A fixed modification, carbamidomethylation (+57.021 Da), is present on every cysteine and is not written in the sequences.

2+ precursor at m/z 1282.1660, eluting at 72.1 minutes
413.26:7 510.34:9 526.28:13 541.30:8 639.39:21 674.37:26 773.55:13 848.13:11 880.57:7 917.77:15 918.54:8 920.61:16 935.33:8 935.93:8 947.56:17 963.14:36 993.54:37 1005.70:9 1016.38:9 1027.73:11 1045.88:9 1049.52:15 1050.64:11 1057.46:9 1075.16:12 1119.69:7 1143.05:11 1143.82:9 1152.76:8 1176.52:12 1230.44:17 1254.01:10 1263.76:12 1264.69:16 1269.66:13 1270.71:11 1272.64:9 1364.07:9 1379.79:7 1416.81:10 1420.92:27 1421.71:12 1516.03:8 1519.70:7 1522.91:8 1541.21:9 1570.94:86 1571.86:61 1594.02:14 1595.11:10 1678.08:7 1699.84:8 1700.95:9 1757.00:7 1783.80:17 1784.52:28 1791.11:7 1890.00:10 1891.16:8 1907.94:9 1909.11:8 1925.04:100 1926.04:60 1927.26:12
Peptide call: VIIAIEPQEPGFGYEFVNAVTGGR - firm, 99%
Modifications: none
Share of listed intensity explained: 59%
Backbone bonds with an ion: 10 of 23
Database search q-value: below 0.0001
Protein match: Elongation factor G (fusA, A0A9X5LUN3)
Protein positions: 512-535
Species: Cutibacterium granulosum
Fragment matches: 1925.04: y18; 1570.94: y15; 1571.86: y15 isotope; 1926.04: y18 isotope; 993.54: b9; 963.14: y18²⁺; 674.37: y7; 639.39: b6; 920.61: y9; 1049.52: y10; 1269.66: y12; 773.55: y8; 1075.16: y20-H2O²⁺; 1027.73: y19²⁺; 1050.64: y10 isotope; 1270.71: y12 isotope; 1416.81: y13; 1890.00: b17; 1700.95: y16 isotope; 1907.94: y18-NH3; 510.34: b5; 1891.16: b17 isotope; 1909.11: y18-NH3 isotope; 1699.84: y16; 1791.11: b16

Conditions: Sample source (organism): Cutibacterium granulosum DSM 20700. Cleaved with trypsin. The spectra come from Orbitrap Fusion Lumos, and fragmentation was by CID. The fragment scans are low resolution (about ±0.5 m/z).